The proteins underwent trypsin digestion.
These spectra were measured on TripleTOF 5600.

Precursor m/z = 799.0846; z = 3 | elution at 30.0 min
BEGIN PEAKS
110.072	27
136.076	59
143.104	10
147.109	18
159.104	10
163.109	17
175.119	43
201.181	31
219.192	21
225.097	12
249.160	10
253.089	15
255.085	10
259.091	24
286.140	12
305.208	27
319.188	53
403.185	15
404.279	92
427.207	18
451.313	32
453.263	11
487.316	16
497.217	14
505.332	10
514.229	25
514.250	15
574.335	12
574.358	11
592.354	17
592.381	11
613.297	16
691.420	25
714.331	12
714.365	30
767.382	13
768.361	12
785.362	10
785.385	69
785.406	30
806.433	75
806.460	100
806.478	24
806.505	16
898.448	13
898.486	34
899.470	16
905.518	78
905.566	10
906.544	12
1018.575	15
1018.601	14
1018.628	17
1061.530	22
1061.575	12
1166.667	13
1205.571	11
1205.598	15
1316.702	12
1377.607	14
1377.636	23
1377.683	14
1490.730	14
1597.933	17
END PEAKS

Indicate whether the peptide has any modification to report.
Yes, this peptide carries an iTRAQ 8-plex tag on the N-terminus.

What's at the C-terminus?
Arginine, written R.

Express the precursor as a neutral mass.
2394.232 Da, calculated as (m/z − 1.00728) × 3.

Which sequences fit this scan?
{"[+304.2054]-VTSVDVLGDGSYIATVSHDR": "99%"}

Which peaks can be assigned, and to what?
- imm(H), 110.072
- imm(Y), 136.076
- y1, 175.119
- int SH, 225.097
- int LGD, 286.140
- b1, 404.279
- y3, 427.207
- b2-H2O, 487.316
- y4-NH3, 497.217
- b2, 505.332
- y4, 514.229
- b3-H2O, 574.358
- b3, 592.354
- y5, 613.297
- b4, 691.420
- y6, 714.365
- y7-H2O, 767.382
- y7-NH3, 768.361
- y7, 785.385
- b5, 806.460
- y8, 898.486
- b6, 905.518
- b7, 1018.601
- y9, 1061.530
- y11, 1205.598
- b11-H2O, 1316.702
- y13, 1377.636
- y14, 1490.730